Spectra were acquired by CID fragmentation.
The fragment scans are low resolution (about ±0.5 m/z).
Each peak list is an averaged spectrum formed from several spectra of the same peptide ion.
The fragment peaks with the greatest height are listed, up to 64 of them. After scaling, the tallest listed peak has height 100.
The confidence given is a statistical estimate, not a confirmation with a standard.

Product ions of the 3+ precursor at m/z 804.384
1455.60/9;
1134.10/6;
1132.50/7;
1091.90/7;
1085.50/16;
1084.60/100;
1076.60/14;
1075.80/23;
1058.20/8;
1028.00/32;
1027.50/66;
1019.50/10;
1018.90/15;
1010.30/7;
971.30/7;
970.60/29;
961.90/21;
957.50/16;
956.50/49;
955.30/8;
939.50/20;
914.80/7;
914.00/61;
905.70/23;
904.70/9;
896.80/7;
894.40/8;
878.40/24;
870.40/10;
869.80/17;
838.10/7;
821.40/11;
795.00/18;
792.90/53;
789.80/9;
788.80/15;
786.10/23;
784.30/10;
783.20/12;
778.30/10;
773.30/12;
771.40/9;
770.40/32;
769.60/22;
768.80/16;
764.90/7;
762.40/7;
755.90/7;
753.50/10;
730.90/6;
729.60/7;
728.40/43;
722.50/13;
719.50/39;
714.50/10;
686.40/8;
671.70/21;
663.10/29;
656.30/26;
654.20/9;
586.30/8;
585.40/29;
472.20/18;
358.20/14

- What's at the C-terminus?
  K, lysine.

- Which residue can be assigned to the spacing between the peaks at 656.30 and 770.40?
  The difference is 114.10, which corresponds to asparagine (N), residue mass 114.04.

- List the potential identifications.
  NDLGQNHDFATEIWNAINNPK
Estimated confidence: 99%
Lower-ranked matches: none

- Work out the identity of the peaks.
  y3 = 358.20; y4 = 472.20; y5 = 585.40; y6 = 656.30; y7 = 770.40; y8 = 956.50; b8 = 894.40; b13 = 1455.60; b13^2+ = 728.40; b14^2+ = 821.40; b15^2+ = 878.40; b16^2+ = 914.00; b17^2+ = 970.60; b18^2+ = 1027.50; b19^2+ = 1084.60; y8-17 = 939.50; b7-17 = 762.40; b13-18^2+ = 719.50; b12^2+ or y17^3+ = 671.70; b17-17^2+ or b17-18^2+ = 961.90; y5 isotope = 586.30; y7 isotope = 771.40; y8 isotope = 957.50

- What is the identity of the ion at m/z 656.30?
  The m/z 656.30 peak is y6, meaning the last 6 residues (AINNPK), charge 1+.